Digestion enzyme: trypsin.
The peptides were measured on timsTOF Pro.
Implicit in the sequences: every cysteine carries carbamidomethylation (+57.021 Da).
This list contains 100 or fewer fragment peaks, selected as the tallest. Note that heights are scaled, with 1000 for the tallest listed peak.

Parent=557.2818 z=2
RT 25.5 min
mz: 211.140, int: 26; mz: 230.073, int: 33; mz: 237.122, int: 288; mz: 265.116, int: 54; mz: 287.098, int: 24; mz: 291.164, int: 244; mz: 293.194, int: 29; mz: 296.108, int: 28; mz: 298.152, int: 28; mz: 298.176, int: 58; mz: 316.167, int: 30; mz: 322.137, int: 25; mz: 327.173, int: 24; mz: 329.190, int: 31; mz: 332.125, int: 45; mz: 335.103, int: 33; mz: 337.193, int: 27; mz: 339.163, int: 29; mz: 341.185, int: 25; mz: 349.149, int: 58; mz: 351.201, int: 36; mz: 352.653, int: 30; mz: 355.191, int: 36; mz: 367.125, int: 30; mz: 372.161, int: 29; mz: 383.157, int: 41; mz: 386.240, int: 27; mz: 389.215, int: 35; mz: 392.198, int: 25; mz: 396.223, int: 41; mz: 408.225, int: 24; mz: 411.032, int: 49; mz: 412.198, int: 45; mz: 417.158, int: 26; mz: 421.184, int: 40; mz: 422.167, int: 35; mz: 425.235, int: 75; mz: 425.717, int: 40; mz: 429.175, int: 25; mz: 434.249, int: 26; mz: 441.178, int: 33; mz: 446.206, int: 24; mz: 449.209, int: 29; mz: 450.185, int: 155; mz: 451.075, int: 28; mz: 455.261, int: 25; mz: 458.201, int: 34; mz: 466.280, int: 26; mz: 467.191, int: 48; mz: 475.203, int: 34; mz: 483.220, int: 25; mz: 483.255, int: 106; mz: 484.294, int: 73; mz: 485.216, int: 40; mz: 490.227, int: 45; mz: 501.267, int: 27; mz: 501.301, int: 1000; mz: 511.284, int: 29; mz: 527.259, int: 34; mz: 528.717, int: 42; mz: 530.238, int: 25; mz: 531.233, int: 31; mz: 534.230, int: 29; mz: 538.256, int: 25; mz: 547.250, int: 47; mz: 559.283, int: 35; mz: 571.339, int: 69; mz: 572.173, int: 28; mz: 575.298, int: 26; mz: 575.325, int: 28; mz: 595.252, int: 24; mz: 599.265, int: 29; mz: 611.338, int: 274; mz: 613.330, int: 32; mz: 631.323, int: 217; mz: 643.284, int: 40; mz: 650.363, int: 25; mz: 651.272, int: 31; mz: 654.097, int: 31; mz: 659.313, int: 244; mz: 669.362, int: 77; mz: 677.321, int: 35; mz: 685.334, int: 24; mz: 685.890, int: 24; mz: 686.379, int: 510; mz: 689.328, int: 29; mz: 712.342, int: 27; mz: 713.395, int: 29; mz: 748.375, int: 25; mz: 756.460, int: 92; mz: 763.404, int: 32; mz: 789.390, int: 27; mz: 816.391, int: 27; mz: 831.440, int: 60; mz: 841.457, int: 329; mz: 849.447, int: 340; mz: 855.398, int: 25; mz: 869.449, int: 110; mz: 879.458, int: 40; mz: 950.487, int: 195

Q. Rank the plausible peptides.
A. YTYGQPLSGK
ID confidence: 95%
Runners-up: none close

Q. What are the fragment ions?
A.
- 501.301: y5
- 686.379: y7
- 849.447: y8
- 237.122: a2
- 611.338: y6-H2O
- 291.164: y3
- 950.487: y9
- 669.362: y7-NH3
- 831.440: y8-H2O
- 298.176: PLS internal
- 349.149: YGQ internal
- 265.116: b2
- 467.191: b4-H2O
- 396.223: GQPL internal
- 386.240: y4-H2O
- 322.137: TYG internal
- 595.252: b5-H2O

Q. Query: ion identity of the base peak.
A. m/z 501.301 is assigned as y5, that is, the last 5 residues (PLSGK), charge 1+.

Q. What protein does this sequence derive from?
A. Alpha-2-macroglobulin-like (LOC113115108, A0A6P6QY51, Carassius auratus), residues 278 to 287; it is shared, with other genes numbering 5.

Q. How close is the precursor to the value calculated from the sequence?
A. The error is -1.1 ppm relative to the theoretical m/z of 557.2824.

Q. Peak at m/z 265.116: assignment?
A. The ion at m/z 265.116 is b2, corresponding to the first 2 residues (YT), charge 1+.